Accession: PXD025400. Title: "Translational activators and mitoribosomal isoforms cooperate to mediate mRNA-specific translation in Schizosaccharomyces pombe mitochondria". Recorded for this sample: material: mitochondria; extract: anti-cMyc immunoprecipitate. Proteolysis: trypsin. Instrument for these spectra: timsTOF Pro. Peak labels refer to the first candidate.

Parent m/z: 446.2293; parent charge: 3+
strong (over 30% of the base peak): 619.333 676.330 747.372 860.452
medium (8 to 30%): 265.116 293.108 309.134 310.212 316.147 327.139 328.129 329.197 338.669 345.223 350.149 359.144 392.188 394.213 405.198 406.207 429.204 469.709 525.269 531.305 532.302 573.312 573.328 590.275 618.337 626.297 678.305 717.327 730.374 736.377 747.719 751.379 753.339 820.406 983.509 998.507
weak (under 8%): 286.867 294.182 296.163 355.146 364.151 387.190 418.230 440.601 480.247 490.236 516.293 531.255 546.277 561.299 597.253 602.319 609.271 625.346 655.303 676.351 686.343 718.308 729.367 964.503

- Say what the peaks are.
  y_4 561.299
y_5 +D 676.330
y_5++ 338.669
y_6 +A 747.372
y_7 +L 860.452
b_3 +AYE 364.151
y_6-H2O 729.367
int EEK 387.190

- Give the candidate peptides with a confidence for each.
  AYEILADEEKR
Match confidence: near certain